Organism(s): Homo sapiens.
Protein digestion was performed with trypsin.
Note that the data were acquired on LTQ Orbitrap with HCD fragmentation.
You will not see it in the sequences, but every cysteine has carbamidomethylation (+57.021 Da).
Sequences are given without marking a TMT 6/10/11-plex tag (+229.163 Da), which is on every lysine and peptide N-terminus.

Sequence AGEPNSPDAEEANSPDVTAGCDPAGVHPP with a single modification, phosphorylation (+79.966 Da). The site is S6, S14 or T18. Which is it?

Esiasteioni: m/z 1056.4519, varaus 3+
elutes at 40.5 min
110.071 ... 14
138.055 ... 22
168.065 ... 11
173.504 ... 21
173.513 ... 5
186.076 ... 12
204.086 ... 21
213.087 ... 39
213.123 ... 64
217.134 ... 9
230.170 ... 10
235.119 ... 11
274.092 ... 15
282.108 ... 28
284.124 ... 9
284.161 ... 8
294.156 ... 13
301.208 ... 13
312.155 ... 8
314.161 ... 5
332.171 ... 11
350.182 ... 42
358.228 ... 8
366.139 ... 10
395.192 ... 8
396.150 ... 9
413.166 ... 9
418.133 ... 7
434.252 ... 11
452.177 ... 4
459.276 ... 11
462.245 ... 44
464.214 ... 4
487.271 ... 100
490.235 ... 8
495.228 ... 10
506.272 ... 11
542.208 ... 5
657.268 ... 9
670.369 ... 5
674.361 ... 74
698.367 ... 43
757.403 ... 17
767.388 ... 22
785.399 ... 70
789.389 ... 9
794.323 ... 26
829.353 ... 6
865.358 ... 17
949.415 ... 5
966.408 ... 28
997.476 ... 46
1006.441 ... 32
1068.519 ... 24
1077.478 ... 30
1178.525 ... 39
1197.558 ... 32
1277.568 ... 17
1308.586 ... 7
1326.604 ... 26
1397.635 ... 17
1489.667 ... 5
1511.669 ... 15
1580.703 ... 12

So it is S14: AGEPNSPDAEEANS(+79.97)PDVTAGCDPAGVHPP. Judged by y12 at 1178.525 and y15 at 1489.667, the fit is to S14 and not to T18. S14 accounts for b6 at 785.399, b8 at 997.476 and b10 at 1197.558, which S6 cannot do.

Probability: 99%
Peak labels: 213.123 is y2 | 350.182 is y3 | 506.272 is y5 | 674.361 is y7 | 789.389 is y8 | 949.415 is y9 | 1006.441 is y10 | 1077.478 is y11 | 1178.525 is y12 | 1489.667 is y15 | 301.208 is b1 | 358.228 is b2 | 487.271 is b3 | 698.367 is b5 | 785.399 is b6 | 997.476 is b8 | 1068.519 is b9 | 1197.558 is b10 | 1326.604 is b11 | 1397.635 is b12 | 1511.669 is b13 | 332.171 is y3-18 | 767.388 is b6-18 | 1308.586 is b11-18 | 1580.703 is b14-98 | 459.276 is a3 | 670.369 is a5 | 757.403 is a6 | 213.087 is int(PD) | 235.119 is int(HP) | 284.124 is int(GEP) | 294.156 is int(GVH) | 312.155 is int(PDV) | 413.166 is int(PDAE) | 462.245 is int(PAGVH) | 542.208 is int(PDAEE) | 110.071 is immonium H | 230.170 is cleaved tag